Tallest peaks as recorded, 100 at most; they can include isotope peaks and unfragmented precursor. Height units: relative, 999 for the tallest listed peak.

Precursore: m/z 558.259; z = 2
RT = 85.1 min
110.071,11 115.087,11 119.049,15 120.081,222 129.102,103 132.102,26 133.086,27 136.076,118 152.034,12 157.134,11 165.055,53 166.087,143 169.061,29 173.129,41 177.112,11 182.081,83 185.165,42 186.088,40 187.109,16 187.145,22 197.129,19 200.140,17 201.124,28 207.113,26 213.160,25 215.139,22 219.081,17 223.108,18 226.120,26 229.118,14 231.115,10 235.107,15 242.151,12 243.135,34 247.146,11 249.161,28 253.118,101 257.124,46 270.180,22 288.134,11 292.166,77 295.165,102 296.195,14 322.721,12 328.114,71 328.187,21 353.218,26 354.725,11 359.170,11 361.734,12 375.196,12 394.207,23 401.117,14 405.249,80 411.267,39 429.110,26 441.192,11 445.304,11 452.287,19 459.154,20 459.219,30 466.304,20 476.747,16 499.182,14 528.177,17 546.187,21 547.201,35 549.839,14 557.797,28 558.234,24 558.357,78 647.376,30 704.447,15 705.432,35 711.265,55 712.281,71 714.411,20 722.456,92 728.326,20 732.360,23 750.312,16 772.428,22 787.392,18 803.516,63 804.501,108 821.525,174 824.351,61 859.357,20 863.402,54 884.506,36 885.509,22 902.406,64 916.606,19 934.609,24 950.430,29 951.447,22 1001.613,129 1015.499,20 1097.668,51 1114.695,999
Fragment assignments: 166.09 -> y1 +F; 253.12 -> y2 +S; 499.18 -> y4 +DM; 711.27 -> y6 +PD; 824.35 -> y7 +I; 292.17 -> b2 +YK; 405.25 -> b3 +I; 732.36 -> b6 +PDD; 863.40 -> b7 +M; 950.43 -> b8 +S; 235.11 -> y2-H2O; 328.11 -> internal PDD; 459.15 -> internal PDDM; 546.19 -> internal PDDMS; 120.08 -> immonium F; 136.08 -> immonium Y
Proposed sequence: YKIPDDMSF - 0.99
PTMs: none | Calculated monoisotopic mass: 1114.5005 Da | Species: Homo sapiens | Observed mass: 1114.503 Da | Order not shown by the fragments: Y1-K2, P4-D5

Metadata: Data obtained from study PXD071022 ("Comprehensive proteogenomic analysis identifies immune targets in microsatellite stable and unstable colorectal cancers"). The sample material stems from Homo sapiens. The sample: material: primary tumor tissue (colon); clinical group: colorectal adenocarcinoma; extract: HLA class I peptides (W6/32 immunoprecipitation). Take into account that no protease digestion was applied to these peptides. Data acquired on Orbitrap Ascend.